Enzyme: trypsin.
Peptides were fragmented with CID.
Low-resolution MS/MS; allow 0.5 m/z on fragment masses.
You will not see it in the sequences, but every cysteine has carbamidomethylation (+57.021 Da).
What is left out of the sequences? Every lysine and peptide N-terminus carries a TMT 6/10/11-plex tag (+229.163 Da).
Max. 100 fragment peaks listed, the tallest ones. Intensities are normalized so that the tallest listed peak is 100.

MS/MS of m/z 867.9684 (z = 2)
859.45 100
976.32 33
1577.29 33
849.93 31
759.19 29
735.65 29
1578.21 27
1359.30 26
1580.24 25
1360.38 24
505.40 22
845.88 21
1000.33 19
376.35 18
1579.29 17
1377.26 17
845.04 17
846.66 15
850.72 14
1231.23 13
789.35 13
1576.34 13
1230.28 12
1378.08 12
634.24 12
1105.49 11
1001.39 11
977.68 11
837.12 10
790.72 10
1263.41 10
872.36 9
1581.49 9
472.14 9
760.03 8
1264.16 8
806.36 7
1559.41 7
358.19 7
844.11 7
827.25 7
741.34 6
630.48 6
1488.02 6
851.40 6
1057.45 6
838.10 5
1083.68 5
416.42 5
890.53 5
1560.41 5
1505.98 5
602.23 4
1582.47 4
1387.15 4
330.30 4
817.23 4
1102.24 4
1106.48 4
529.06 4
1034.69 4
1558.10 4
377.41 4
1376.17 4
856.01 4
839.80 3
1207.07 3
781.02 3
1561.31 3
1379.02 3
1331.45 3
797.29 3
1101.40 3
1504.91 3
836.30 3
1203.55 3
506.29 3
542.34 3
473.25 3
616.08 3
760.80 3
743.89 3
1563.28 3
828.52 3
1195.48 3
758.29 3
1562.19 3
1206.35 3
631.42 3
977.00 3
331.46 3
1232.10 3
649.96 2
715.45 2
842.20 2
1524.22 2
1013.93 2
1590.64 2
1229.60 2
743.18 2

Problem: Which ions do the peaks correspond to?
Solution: [(376.35, "y1+ +K"), (505.40, "y2+ +E"), (634.24, "y3+ +E"), (976.32, "y6+ +LQT"), (1105.49, "y7+ +E"), (1206.35, "y8+ +T"), (1263.41, "y9+ +G"), (472.14, "b2+ +QN"), (529.06, "b3+ +G"), (759.19, "b5+ +TE"), (872.36, "b6+ +L"), (1000.33, "b7+ +Q"), (1101.40, "b8+ +T"), (1230.28, "b9+ +E"), (1359.30, "b10+ +E"), (616.08, "y3-H2O+"), (741.34, "b5-H2O+"), (602.23, "a4+"), (377.41, "y1+ isotope"), (473.25, "b2+ isotope"), (506.29, "y2+ isotope"), (760.03, "b5+ isotope"), (1001.39, "b7+ isotope"), (1106.48, "y7+ isotope"), (1360.38, "b10+ isotope")]

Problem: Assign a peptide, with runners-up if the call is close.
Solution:
1. QNGTELQTEEK | 0.99